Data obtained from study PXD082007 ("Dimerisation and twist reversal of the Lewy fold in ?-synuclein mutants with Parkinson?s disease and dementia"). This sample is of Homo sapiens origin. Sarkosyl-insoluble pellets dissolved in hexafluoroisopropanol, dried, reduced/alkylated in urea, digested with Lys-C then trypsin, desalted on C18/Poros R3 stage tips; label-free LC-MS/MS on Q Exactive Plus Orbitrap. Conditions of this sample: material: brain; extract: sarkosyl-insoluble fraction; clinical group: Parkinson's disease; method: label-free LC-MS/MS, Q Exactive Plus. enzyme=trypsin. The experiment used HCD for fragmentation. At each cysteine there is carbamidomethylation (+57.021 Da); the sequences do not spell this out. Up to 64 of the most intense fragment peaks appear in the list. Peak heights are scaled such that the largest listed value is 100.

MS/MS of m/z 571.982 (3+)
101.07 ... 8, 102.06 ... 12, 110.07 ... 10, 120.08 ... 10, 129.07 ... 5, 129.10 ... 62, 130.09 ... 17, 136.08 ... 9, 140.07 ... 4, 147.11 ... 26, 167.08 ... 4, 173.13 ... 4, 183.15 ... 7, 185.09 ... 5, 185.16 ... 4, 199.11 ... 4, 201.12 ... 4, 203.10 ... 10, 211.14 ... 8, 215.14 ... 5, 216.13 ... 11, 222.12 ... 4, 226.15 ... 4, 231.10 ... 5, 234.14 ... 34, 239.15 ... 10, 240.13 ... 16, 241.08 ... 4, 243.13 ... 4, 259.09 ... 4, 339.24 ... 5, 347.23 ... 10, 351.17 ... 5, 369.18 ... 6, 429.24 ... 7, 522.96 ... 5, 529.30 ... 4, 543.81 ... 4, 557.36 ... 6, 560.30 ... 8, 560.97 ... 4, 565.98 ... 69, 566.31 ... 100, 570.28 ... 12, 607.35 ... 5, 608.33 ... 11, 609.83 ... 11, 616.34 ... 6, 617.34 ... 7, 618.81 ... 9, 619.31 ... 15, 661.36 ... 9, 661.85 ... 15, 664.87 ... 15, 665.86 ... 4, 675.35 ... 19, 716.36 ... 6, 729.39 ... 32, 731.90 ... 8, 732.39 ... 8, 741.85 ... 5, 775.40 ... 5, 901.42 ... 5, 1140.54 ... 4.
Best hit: QKELERVCNPIISK
Conf.: 0.99
Modifications: only the fixed ones
Chemical formula: C73H128N22O23S
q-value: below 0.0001
Protein's organism: Homo sapiens
Precursor neutral mass: 1712.924 Da
Order not fixed by the main ion series: R6-N9, P10-I11
Fragment matches: 101.07 [a1]; 102.06 [imm(E)]; 129.10 [y1-18]; 130.09 [y1-17]; 147.11 [y1]; 173.13 [int(IS-28)]; 183.15 [int(PI-28)]; 185.09 [b3-17^2+]; 201.12 [int(IS)]; 211.14 [int(PI)]; 215.14 [int(EL-28)]; 216.13 [y2-18]; 234.14 [y2]; 239.15 [b2-18]; 240.13 [b2-17]; 243.13 [int(EL)]; 347.23 [y3]; 369.18 [b3-17]; 529.30 [y13^3+]; 543.81 [y9^2+]; 557.36 [y5]; 565.98 [precursor-18^3+]; 566.31 [precursor-17^3+]; 570.28 [b9-18^2+]; 608.33 [y10^2+]; 618.81 [b10-18^2+]; 619.31 [b10-17^2+]; 664.87 [y11^2+]; 675.35 [b11-18^2+]; 729.39 [y12^2+]; 731.90 [b12-18^2+]; 732.39 [b12-17^2+]; 1140.54 [b9-17]